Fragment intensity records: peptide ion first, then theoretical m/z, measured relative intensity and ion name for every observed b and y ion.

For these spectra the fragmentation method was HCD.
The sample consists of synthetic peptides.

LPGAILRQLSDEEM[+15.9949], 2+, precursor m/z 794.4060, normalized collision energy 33
166.053|100 y1
737.864|20 y13^2+
339.203|19 b4
1293.716|18 b12
962.615|17 b9
1164.674|17 b11
849.531|15 b8
1377.668|15 y12
295.096|13 y2
1136.525|12 y9
1422.759|12 b13
211.144|10 b2
1023.441|9 y8
268.166|8 b3
452.287|8 b5
1249.609|8 y10
721.472|7 b7
582.840|6 b11^2+
626.197|6 y5
647.362|5 b12^2+
711.883|5 b13^2+
1049.647|5 b10
1474.721|4 y13
425.269|3 b8^2+
424.138|2 y3

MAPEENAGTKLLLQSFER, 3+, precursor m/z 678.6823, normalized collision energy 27
916.481|100 y16^2+
803.433|26 y14^2+
203.085|20 b2
666.321|15 y5
779.405|15 y6
952.000|15 y17^2+
867.955|13 y15^2+
892.489|11 y7
538.262|9 y4
738.912|9 y13^2+
646.372|7 y11^2+
175.119|4 y1
681.891|4 y12^2+
1005.573|4 y8

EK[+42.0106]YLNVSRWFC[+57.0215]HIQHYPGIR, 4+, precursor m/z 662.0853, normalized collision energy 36
742.399|100 y6
442.277|90 y4
870.458|89 y7
605.341|57 y5
782.729|52 y18^3+
728.374|42 y17^3+
1035.516|38 y16^2+
175.119|35 y1
983.542|32 y8
300.155|27 b2
690.680|26 y16^3+
371.703|10 y6^2+
928.960|9 y14^2+
619.642|8 y14^3+
978.494|8 y15^2+
1280.632|8 y10
560.804|7 y9^2+
652.665|7 y15^3+
807.393|6 y12^2+
492.275|5 y8^2+

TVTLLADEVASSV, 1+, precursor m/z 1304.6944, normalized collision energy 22
942.514|100 b9
1013.551|83 b10
843.446|66 b8
1100.583|40 b11
714.403|19 b7
599.376|13 b6
528.339|12 b5
777.362|9 y8
1187.615|8 b12
890.447|7 y9
415.255|5 b4
706.325|5 y7
1104.578|4 y11
1003.531|3 y10
462.256|2 y5
591.298|2 y6

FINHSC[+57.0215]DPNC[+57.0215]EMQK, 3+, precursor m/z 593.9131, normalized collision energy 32
874.351|100 b7
695.285|64 y5
906.381|63 y7
453.694|57 y7^2+
809.328|41 y6
147.113|38 y1
406.212|28 y3
437.679|26 b7^2+
535.254|22 y4
760.290|21 y12^2+
275.171|19 y2
261.160|17 b2
599.294|15 b5
512.262|12 b4
759.324|12 b6
1268.470|9 y10
703.268|8 y11^2+
1085.447|8 b9
348.146|5 y5^2+
543.227|5 b9^2+
816.832|5 y13^2+
1021.408|5 y8
300.150|4 b5^2+
486.206|4 b8^2+
623.242|4 b10^2+
1181.438|4 y9
375.203|3 b3
687.764|3 b11^2+
971.404|3 b8

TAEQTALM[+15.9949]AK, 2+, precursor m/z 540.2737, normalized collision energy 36
173.092|100 b2
650.354|61 y6
365.185|46 y3
478.269|42 y4
549.307|40 y5
218.150|22 y2
778.413|18 y7
907.455|18 y8
302.135|16 b3
147.113|8 y1
430.193|6 b4
978.492|3 y9
325.681|2 y6^2+

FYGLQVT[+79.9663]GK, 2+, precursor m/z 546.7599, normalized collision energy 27
782.381|100 y7
311.139|27 b2
368.160|18 b3
945.444|16 y8
725.359|7 y6
473.226|6 y8^2+
484.217|5 y4
612.275|5 y5
385.148|4 y3
204.134|3 y2
147.113|2 y1
609.303|2 b5
708.372|2 b6

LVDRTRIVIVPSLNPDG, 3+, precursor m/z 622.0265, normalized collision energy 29
788.980|100 b14^2+
288.119|43 y3
731.959|25 b13^2+
675.417|16 b12^2+
583.374|9 b10^2+
402.162|2 y4
533.840|2 b9^2+
191.066|1 y2

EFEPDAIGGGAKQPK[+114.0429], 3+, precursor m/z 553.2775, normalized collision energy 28
626.836|100 y12^2+
358.208|45 y2
856.464|45 y8
428.735|14 y8^2+
277.118|12 b2
689.278|12 b6
799.442|12 y7
400.225|8 y7^2+
371.714|7 y6^2+
691.357|7 y13^2+
742.421|7 y6
261.156|6 y1
485.277|6 y9^2+
614.362|6 y4
969.548|6 y9
406.161|4 b3
520.796|4 y10^2+
578.309|4 y11^2+
486.267|3 y3
685.399|3 y5
343.203|2 y5^2+
802.362|2 b7
1040.585|2 y10

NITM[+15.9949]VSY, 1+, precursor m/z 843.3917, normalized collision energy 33
228.134|100 b2
476.217|94 b4
329.182|66 b3
575.286|35 b5
269.113|18 y2
515.217|17 y4
368.182|15 y3
182.081|11 y1
616.265|11 y5
662.318|9 b6

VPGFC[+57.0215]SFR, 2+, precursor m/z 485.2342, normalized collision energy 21
435.700|100 y7^2+
773.340|11 y6
870.393|5 y7
197.128|4 b2
569.250|3 y4
716.318|1 y5

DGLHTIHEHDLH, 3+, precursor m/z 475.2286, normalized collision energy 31
156.077|100 y1
578.263|59 b10^2+
569.773|56 y9^2+
269.161|52 y2
501.244|34 y8^2+
521.247|32 y4
394.178|25 y6^2+
520.749|21 b9^2+
387.698|15 b7^2+
650.289|14 y5
384.188|13 y3
261.127|12 y4^2+
423.199|11 b4
524.246|10 b5
325.648|8 y5^2+
450.720|8 y7^2+
634.805|8 b11^2+
787.348|8 y6
173.056|7 b2
637.330|7 b6
452.220|6 b8^2+
626.315|6 y10^2+
774.389|5 b7
903.432|4 b8
286.140|3 b3
900.432|3 y7
1001.480|3 y8
654.826|1 y11^2+

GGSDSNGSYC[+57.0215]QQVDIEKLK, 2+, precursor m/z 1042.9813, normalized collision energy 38
745.445|100 y6
517.334|87 y4
388.292|82 y3
630.419|71 y5
260.197|48 y2
147.113|46 y1
844.514|45 y7
202.082|38 b3
317.109|38 b4
1260.662|34 y10
972.572|27 y8
404.141|24 b5
1100.631|13 y9
1423.725|12 y11
115.050|11 b2
1567.778|10 y13
518.184|7 b6

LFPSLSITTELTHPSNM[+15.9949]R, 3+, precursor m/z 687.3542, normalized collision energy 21
900.451|100 y16^2+
261.160|18 b2
751.867|13 y13^2+
851.925|8 y15^2+
651.809|5 y11^2+
808.409|5 y14^2+
708.351|3 y12^2+